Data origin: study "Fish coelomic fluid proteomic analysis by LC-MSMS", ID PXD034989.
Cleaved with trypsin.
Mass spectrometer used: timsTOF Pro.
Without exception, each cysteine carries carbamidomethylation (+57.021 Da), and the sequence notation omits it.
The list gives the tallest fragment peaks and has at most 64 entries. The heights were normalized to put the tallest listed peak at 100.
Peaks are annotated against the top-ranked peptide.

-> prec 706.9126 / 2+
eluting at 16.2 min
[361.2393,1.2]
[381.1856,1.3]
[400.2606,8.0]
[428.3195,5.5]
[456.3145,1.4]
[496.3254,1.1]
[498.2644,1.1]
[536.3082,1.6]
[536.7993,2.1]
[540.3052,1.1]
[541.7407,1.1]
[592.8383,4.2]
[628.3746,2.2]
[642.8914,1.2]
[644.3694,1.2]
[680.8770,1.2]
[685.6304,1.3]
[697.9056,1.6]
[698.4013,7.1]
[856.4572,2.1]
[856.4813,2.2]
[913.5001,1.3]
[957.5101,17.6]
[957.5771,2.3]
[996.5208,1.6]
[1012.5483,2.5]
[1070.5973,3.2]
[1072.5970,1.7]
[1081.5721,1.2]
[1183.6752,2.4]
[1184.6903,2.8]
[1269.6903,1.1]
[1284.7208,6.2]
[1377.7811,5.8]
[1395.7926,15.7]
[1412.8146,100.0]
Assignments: y3 +KPR (400.26) | y5 +LD (628.37) | y7 +NN (856.46) | y8 +T (957.51) | y9 +I (1070.60) | y10 +L (1183.68) | y11 +T (1284.72) | b4 (456.31) | y4-NH3 (498.26) | b9-NH3 (996.52) | a4 (428.32) | precursor-H2O^2 (697.91) | precursor-NH3^2 (698.40) | precursor (1412.81)
Sequence: KTLITNNLDKPR
Confidence: very strong
Theoretical neutral mass: 1411.8147 Da
Backbone bonds with an ion: 7 of 11
Protein: Low-density lipoprotein receptor-like (ldlrb, A0A8D0DDB6)
Protein positions: 516-527
Stretches of unproven order: L8-D9, K10-R12